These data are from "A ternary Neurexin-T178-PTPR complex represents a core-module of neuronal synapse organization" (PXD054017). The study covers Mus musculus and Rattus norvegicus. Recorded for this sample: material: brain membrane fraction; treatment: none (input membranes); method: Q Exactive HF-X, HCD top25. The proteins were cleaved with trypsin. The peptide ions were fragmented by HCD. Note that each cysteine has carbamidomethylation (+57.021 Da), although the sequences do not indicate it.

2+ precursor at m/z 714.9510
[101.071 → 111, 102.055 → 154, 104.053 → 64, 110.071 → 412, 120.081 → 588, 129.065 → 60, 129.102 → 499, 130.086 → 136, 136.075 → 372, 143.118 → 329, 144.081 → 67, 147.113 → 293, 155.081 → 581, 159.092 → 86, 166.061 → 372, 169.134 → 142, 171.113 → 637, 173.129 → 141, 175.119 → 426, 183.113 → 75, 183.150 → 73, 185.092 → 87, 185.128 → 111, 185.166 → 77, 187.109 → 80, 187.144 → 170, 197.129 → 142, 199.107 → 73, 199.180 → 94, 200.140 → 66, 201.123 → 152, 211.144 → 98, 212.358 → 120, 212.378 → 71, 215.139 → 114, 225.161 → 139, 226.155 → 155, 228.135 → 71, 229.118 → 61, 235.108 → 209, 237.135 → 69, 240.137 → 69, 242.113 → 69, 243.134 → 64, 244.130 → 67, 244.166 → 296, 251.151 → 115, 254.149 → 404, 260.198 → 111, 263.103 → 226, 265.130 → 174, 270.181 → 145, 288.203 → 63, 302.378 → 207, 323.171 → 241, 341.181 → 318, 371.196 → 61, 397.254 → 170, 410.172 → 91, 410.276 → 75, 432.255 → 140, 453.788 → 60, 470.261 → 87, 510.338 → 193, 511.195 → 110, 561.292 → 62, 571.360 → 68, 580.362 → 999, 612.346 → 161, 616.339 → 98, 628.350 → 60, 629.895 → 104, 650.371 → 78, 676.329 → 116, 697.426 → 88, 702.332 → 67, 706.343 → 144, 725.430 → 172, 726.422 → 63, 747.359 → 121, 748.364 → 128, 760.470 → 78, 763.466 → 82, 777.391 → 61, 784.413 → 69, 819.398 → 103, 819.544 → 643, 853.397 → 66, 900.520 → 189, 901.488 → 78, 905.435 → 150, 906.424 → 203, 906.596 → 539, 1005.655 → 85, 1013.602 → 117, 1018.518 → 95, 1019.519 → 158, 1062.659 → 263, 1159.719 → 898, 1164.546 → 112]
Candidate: GIVPGVSPLVLHIK [0.99]
Modified residues: none; Molecular formula: C68H117N17O16; Calculated monoisotopic mass: 1427.8864 Da; Bond coverage: 10 of 13; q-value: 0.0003; Protein's organism: Mus musculus
What each peak is:
ion	m/z
y(11) 2+	580.36
y(11)	1159.72
y(7)	819.54
b(2)	171.11
y(1)-H2O	129.10
imm H	110.07
internal-VPG	254.15
a(2)	143.12
internal-PGVS	341.18
y(1)	147.11
y(10)	1062.66
y(4)	510.34
y(3)	397.25
b(3)	270.18
y(1)-NH3	130.09
y(2)	260.20
y(12) 2+	629.90
y(9)	1005.66
y(7) 2+	410.28
y(11)-H2O 2+	571.36
internal-GVS	244.13
y(8) 2+	453.79